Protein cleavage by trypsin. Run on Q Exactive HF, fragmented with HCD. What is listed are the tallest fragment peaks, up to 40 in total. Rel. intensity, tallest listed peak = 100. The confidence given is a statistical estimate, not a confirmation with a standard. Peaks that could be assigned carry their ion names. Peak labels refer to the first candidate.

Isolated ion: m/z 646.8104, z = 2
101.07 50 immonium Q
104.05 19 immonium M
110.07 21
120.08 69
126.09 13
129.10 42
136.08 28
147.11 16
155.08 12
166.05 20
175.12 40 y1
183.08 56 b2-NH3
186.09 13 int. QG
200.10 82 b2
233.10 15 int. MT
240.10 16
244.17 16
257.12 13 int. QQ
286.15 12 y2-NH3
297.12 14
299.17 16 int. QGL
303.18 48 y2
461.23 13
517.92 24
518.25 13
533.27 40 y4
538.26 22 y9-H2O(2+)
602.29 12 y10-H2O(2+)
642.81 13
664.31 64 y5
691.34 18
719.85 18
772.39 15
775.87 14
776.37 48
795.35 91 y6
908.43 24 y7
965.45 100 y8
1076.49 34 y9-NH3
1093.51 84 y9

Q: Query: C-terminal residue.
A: Arginine (R).

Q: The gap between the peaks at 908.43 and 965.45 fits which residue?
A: Here the gap is 57.02, a match for glycine (G) with its residue mass of 57.02.

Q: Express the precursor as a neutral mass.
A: The value is 1291.606 Da, the product of (m/z − 1.00728) and 2.

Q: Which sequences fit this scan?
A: AQQGLMMTEQR - 99%

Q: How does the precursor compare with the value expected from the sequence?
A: The m/z should be 646.8079 in theory, so the error is +3.8 ppm.

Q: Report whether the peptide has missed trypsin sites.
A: Count: 0.

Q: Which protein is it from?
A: Defective chorion protein, FC125 isoform (dec, P18169), residues 651 to 661 (shared; other genes: 1).

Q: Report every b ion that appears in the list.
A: b2.